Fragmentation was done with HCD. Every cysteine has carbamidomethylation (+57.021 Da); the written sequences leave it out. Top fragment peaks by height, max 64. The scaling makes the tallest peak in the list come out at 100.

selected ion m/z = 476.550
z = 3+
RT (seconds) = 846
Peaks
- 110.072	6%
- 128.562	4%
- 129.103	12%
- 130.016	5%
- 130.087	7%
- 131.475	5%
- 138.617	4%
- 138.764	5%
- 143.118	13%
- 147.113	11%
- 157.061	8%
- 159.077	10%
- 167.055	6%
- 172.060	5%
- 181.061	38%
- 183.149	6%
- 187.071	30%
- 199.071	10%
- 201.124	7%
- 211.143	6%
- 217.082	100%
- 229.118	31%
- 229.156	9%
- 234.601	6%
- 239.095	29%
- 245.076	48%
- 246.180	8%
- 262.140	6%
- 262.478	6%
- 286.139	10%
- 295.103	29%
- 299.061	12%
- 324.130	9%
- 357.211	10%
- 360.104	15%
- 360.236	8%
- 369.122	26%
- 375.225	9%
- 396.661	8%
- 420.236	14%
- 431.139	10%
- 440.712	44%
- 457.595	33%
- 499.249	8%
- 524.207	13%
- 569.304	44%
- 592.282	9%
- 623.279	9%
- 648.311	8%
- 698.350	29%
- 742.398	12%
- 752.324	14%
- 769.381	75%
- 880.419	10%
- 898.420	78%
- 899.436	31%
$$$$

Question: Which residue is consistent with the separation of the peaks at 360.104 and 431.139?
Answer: Difference 71.035, in line with alanine (A) (residue mass 71.037).

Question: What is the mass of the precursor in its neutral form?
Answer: The m/z less the proton mass (1.00728), all multiplied by 3, is 1426.628 Da.

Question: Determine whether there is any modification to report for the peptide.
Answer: No reportable modification.

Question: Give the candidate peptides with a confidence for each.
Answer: DEDAVEAEGHEVK
Assignment confidence: 0.99
Other contenders: none found

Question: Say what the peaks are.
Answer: 110.072 = immonium H | 129.103 = y1-H2O | 130.087 = y1-NH3 | 147.113 = y1 | 159.077 = int(DA-CO) | 187.071 = int(DA) | 201.124 = int(VE-CO) | 217.082 = a2 | 229.118 = int(VE) | 229.156 = y2-NH3 | 245.076 = b2 | 246.180 = y2 | 286.139 = int(DAV) | 324.130 = int(EGH) | 357.211 = y3-H2O | 360.104 = b3 | 375.225 = y3 | 431.139 = b4 | 440.712 = y8-H2O++ | 499.249 = y9++ | 569.304 = y5 | 592.282 = y11++ | 698.350 = y6 | 769.381 = y7 | 880.419 = y8-H2O | 898.420 = y8